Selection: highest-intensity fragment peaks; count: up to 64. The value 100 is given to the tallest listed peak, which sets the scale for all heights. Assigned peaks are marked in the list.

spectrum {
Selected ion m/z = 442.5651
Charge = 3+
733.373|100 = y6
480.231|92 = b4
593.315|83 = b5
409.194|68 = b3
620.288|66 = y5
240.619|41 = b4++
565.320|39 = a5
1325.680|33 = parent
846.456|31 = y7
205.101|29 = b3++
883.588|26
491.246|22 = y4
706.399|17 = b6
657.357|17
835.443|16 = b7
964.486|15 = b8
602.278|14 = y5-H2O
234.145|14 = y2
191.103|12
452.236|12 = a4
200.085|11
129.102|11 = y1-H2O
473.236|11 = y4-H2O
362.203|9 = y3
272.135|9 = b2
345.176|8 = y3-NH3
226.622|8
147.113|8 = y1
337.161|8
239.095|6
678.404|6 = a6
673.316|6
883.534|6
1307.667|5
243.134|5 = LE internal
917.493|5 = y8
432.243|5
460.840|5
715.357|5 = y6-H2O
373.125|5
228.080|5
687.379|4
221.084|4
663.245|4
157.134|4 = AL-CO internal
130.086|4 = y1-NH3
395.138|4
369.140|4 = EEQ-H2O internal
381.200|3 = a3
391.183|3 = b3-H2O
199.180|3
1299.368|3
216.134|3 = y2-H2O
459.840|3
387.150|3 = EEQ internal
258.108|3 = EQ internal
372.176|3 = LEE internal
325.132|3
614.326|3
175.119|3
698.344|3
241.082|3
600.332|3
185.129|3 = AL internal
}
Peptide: RDHALLEEQSK 0.99
Mods: none; Molecular formula: C55H92N18O20; Calculated mass: 1324.6735 Da; Precursor mass error: -0.0 ppm; Intensity explained: 83%; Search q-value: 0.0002; Residues whose order the peaks leave open: R1-D2

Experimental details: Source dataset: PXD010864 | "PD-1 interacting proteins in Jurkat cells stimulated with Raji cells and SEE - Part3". This one is from Homo sapiens. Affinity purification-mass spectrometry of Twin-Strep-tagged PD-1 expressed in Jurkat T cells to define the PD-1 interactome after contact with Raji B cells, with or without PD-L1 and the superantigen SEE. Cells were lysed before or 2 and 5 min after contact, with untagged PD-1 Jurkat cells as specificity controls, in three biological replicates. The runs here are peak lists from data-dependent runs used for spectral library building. Sample conditions: strain: Jurkat T cells with Raji B cells; material: cell lysate; extract: Strep-Tactin affinity purification of PD-1 complexes. Digestion enzyme: trypsin. Note that the instrument was Orbitrap Fusion Lumos. Note that fragments of known charge are reported as if singly charged.